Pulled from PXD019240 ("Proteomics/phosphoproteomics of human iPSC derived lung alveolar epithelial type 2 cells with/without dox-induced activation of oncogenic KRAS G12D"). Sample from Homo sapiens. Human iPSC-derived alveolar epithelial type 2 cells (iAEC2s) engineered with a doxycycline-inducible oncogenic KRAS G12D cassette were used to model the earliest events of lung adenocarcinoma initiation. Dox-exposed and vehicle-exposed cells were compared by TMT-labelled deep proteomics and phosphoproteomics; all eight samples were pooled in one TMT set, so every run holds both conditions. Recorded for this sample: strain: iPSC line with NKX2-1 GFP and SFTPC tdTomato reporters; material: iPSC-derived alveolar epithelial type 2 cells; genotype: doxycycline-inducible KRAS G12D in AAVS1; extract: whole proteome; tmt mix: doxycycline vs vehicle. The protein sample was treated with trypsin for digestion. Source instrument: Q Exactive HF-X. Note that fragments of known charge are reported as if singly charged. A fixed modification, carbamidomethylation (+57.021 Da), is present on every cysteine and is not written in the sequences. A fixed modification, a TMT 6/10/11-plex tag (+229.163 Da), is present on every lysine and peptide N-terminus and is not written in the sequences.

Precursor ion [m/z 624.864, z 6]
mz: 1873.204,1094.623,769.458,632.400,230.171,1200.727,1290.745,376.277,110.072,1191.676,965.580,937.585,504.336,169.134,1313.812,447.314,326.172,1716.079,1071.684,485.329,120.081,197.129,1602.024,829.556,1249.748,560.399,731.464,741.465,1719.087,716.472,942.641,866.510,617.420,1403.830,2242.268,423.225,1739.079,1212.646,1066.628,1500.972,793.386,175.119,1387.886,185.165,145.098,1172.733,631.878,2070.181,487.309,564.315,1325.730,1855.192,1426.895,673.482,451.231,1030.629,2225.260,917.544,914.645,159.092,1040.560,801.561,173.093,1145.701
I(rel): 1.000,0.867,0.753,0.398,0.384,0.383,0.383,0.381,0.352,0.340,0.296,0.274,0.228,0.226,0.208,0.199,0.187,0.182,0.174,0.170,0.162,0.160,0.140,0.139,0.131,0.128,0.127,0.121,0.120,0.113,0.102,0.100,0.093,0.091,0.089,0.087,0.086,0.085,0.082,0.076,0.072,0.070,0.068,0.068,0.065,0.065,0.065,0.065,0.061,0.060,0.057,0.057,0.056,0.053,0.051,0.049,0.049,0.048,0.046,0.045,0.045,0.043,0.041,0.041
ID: ALAFHPVEPVLVTASEDHTLKLWNLQK
Posterior probability: 0.99
Modified residues: only the fixed ones; Molecular formula: C166[13C]12H282N39[15N]3O45; Intensity explained: 65%; Bonds covered: 21 of 26; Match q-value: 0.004; From protein: Striatin-3 (STRN3, Q13033); Protein positions: 485-511; Observed mass: 3743.140 Da; Order not shown by the fragments: A1-A3, T13-A14, S15-D17
Peak labels: 1094.623 -> b8; 769.458 -> b5; 632.400 -> b4; 230.171 -> intact tag; 1290.745 -> b10; 376.277 -> y1; 110.072 -> H immonium; 1191.676 -> b9; 965.580 -> b7; 937.585 -> a7; 504.336 -> y2; 169.134 -> int(PV-28); 326.172 -> int(PVE); 485.329 -> b3; 120.081 -> F immonium; 197.129 -> int(PV); 1602.024 -> y9; 731.464 -> y4; 741.465 -> a5; 866.510 -> b6; 617.420 -> y3; 1403.830 -> b11; 2242.268 -> y15; 423.225 -> int(PVEP); 1739.079 -> y10; 1066.628 -> a8; 1500.972 -> y8; 1387.886 -> y7; 145.098 -> int(TA-28); 2070.181 -> y13; 487.309 -> y2-17; 1030.629 -> y6; 917.544 -> y5; 159.092 -> W immonium; 173.093 -> int(TA)